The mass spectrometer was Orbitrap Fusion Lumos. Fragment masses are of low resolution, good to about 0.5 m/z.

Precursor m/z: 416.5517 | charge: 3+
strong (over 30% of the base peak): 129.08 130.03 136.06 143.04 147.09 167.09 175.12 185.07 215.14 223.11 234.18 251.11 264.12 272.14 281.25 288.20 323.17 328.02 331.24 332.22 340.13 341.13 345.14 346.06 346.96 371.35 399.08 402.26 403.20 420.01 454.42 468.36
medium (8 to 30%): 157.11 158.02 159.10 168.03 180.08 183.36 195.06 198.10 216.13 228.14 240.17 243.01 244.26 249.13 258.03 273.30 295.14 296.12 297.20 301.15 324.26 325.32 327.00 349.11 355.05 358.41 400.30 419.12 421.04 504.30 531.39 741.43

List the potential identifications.
VKS[+79.9663]PPQISPSK
Reliability: 0.90
Also possible: VKSPPQIS[+79.9663]PSK [0.10]

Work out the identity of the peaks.
y1-H2O = 129.08; y1 = 147.09; b3(2+) or b4-H3PO4(2+) = 198.10; b2 = 228.14; y2 = 234.18; b5(2+) = 295.14; b3-H3PO4 = 297.20; y3 = 331.24; y5 = 531.39